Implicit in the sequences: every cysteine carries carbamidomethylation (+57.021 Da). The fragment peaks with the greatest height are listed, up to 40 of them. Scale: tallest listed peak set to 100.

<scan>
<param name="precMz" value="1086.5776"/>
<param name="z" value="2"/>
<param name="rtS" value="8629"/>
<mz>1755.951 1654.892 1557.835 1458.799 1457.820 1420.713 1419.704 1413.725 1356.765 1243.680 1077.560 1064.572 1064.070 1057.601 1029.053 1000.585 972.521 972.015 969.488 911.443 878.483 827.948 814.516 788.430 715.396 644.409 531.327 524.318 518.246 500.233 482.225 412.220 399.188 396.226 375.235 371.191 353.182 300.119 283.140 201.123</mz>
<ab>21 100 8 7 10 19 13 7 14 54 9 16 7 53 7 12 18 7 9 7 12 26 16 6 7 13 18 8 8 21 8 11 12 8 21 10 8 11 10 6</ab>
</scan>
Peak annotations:
375.235	y3
531.327	y5
644.409	y6
814.516	y8
1000.585	y10
1057.601	y11
1243.680	y12
1356.765	y13
1557.835	y15
1654.892	y16
827.948	y16++
1755.951	y17
518.246	b5
300.119	b3-H2O
399.188	b4-H2O
500.233	b5-H2O
911.443	b9-H2O
1077.560	prec-H2O++
201.123	internal VT
412.220	internal PSNL
Top hit: ETSVTPSNLWGGQ[Deamidated]GLLGVSIR
Assignment confidence: high, 99%
Not ruled out: none
Mods: deamidation on Q13; Theoretical neutral mass: 2171.1222 Da; Bond coverage: 11 of 20; From protein: Golgi reassembly-stacking protein 2 (GORASP2, Q9H8Y8); Organism: Homo sapiens; Order not shown by the fragments: E1-V4, S7-N8, G12-Q13, G14-L15, G17-V18, S19-R21

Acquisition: Species sampled: Homo sapiens. Sample details: run type: fraction series; material: cell lysate tryptic digest; method: 2D SCX-RP UHPLC-MS/MS, long gradients; fraction: SCX 20 mM salt step. The sample was digested using trypsin. Fragmentation was done with HCD.